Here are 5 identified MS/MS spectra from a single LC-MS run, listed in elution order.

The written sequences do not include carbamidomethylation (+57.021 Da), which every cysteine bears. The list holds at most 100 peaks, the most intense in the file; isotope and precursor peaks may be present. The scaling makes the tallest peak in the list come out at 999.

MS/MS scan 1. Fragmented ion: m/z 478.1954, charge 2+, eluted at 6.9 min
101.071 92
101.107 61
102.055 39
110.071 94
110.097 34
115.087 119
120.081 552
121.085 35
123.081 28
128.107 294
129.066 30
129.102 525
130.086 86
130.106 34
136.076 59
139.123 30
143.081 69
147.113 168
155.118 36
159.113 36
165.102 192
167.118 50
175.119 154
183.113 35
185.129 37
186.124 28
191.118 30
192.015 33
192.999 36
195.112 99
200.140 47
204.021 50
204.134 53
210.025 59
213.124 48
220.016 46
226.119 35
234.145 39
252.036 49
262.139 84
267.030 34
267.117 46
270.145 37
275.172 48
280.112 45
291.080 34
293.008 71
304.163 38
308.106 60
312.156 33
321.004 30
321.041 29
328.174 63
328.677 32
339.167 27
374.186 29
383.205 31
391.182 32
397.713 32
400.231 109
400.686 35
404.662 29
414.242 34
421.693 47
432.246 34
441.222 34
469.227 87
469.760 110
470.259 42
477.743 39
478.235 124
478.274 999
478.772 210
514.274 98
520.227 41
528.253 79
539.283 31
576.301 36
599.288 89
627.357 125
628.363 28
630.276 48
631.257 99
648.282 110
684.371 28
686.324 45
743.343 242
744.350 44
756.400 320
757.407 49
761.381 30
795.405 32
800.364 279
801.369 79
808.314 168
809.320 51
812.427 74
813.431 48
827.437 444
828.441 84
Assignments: 101.071 = Imm-Q; 101.107 = Imm-K; 102.055 = Imm-E; 120.081 = Imm-F; 121.085 = Imm-F M+1; 129.102 = y1-H2O; 130.086 = y1-NH3; 130.106 = y1-H2O M+1; 147.113 = y1; 262.139 = y2; 280.112 = a2; 308.106 = b2; 391.182 = y3; 404.662 = y6^2; 520.227 = y4; 630.276 = y5-H2O; 631.257 = y5-NH3; 648.282 = y5; 808.314 = y6; 809.320 = y6 M+1
Assignment: FCQEEDK [99%]
Molecular formula: C39H58N10O16S
Share of listed intensity explained: 26%
Probable co-eluting peptide: KAELNPQR, 2+, precursor 478.27. Ions: 175.119 = y1; 200.140 = b2; 400.231 = y3; 514.274 = y4; 627.357 = y5; 756.400 = y6; 827.437 = y7

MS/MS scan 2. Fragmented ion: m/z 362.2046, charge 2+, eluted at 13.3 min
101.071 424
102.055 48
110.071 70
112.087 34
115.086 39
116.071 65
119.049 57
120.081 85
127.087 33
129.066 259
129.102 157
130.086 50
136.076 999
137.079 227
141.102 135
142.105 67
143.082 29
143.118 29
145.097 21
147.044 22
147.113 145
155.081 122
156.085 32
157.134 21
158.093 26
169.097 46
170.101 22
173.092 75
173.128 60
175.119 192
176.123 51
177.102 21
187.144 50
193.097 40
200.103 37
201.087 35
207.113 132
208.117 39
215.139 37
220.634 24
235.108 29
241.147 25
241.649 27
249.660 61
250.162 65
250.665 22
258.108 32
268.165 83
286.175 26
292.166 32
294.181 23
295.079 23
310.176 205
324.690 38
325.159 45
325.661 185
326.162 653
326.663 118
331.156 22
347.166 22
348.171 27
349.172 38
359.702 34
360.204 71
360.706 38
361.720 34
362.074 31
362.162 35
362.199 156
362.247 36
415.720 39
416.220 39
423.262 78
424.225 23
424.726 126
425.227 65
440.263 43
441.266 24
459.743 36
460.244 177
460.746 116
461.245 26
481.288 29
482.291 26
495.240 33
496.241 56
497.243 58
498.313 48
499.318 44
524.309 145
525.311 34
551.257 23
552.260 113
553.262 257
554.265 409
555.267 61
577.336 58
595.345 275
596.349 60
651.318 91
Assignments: 101.071 = a2; 129.066 = b2; 129.102 = y1-H2O; 130.086 = y1-NH3; 136.076 = Imm-Y; 137.079 = Imm-Y M+1; 147.113 = y1; 200.103 = b3; 268.165 = internal ATL-H2O; 286.175 = internal ATL; 292.166 = y2-H2O; 310.176 = y2; 324.690 = y6-H2O^2; 423.262 = y3; 524.309 = y4; 525.311 = y4 M+1; 577.336 = y5-H2O; 595.345 = y5; 596.349 = y5 M+1
Assignment: GAATLYK [95%]
Molecular formula: C33H54N8O10
Share of listed intensity explained: 37%

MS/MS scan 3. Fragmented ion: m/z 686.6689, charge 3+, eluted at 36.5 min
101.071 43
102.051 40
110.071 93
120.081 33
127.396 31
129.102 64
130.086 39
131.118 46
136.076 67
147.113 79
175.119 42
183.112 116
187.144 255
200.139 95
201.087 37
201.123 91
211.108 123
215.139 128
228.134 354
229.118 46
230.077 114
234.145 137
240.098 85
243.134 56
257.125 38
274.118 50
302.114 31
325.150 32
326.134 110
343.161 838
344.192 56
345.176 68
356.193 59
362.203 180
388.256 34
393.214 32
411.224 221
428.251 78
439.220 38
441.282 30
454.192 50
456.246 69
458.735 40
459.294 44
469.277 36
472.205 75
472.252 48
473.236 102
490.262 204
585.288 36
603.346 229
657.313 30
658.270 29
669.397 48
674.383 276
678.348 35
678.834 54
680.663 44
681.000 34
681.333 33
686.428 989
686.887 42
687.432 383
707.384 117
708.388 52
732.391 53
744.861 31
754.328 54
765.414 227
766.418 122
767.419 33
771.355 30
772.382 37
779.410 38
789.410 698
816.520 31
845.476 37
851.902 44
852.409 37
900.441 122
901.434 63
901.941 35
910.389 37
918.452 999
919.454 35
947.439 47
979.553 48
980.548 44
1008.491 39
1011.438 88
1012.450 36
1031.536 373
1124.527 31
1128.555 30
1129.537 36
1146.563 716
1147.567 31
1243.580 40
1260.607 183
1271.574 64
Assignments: 101.071 = a1; 110.071 = Imm-H; 175.119 = y1; 240.098 = b2-NH3; 257.125 = b2; 356.193 = b3; 454.192 = b4-NH3; 458.735 = b8-H2O^2; 680.663 = p-H2O^3; 681.000 = p-H2O^3 M+1; 681.333 = p-H2O^3 M+2; 744.861 = y13^2; 779.410 = b7-H2O; 851.902 = y15^2; 852.409 = y15^2 M+1; 910.389 = y8; 947.439 = y9-CH4SO; 1011.438 = y9; 1012.450 = y9 M+1; 1124.527 = y10; 1243.580 = y11-H2O
Assignment: QQVDVINHLTGEAM(ox)TETR [90%]
Molecular formula: C84H140N26O32S
Share of listed intensity explained: 8%

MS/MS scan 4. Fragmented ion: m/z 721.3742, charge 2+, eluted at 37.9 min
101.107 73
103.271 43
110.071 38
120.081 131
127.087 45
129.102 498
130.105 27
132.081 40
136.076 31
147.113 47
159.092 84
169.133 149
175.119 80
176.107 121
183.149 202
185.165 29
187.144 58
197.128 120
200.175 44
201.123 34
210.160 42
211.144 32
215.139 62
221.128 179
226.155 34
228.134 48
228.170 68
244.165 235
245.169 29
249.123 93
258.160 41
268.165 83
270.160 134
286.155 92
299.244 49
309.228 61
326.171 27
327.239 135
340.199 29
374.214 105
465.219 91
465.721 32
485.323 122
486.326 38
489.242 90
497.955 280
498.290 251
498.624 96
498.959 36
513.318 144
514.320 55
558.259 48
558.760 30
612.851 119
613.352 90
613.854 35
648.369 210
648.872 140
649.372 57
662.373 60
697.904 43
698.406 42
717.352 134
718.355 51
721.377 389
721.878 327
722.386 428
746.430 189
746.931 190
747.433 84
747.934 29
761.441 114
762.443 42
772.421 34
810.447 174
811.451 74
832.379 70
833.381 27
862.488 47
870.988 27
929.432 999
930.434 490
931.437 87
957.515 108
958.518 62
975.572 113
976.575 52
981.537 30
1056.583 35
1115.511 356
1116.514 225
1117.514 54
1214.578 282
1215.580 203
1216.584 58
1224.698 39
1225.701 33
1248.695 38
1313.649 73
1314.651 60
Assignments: 101.107 = a1; 159.092 = Imm-W; 175.119 = y1; 200.175 = a2; 210.160 = b2-H2O; 211.144 = b2-NH3; 228.170 = b2; 299.244 = a3; 309.228 = b3-H2O; 326.171 = internal PDL; 327.239 = b3; 374.214 = y3; 465.219 = y8^2; 465.721 = y8^2 M+1; 485.323 = a4; 486.326 = a4 M+1; 489.242 = y4; 513.318 = b4; 514.320 = b4 M+1; 558.259 = y9^2; 558.760 = y9^2 M+1; 717.352 = y6; 718.355 = y6 M+1; 721.377 = p^2; 721.878 = p^2 M+1; 722.386 = p^2 M+2; 832.379 = y7; 833.381 = y7 M+1; 929.432 = y8; 930.434 = y8 M+1; 931.437 = y8 M+2; 1115.511 = y9; 1116.514 = y9 M+1; 1117.514 = y9 M+2; 1214.578 = y10; 1215.580 = y10 M+1; 1216.584 = y10 M+2; 1313.649 = y11; 1314.651 = y11 M+1
Assignment: KVVWPDLDDAQR [99%]
Molecular formula: C64H100N18O20
Share of listed intensity explained: 51%

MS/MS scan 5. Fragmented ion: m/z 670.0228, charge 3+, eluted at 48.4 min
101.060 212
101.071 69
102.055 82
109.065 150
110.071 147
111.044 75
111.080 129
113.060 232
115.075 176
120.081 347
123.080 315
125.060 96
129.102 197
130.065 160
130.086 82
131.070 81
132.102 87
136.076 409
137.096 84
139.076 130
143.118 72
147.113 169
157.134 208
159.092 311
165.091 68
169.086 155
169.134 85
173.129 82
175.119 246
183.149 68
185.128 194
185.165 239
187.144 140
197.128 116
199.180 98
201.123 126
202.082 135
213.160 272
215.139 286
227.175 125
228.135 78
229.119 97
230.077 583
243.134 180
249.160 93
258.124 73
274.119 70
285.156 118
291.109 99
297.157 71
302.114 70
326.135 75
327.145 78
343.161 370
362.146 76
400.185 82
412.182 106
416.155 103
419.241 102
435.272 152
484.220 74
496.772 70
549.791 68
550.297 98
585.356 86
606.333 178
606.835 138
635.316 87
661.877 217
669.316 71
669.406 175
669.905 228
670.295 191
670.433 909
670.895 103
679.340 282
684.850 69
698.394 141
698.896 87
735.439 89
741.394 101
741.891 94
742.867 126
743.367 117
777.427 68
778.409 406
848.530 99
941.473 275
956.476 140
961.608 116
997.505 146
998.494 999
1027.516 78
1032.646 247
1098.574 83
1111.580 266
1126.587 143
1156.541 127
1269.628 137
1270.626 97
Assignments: 102.055 = Imm-E; 110.071 = Imm-H; 120.081 = Imm-F; 175.119 = y1; 215.139 = a2; 243.134 = b2; 419.241 = y3; 635.316 = y10^2; 684.850 = y11^2; 741.394 = y12^2; 741.891 = y12^2 M+1; 1156.541 = y9; 1269.628 = y10; 1270.626 = y10 M+1
Assignment: IENGILVLEDINEHPFR [90%]
Molecular formula: C90H142N24O28
Share of listed intensity explained: 13%
Probable co-eluting peptide: NDLGYVENFLR, 2+, precursor 670.33. Ions: 230.077 = b2; 343.161 = b3; 400.185 = b4; 435.272 = y3; 777.427 = y6

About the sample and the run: Enzyme: trypsin. Measured on Orbitrap Exploris 480 (HCD).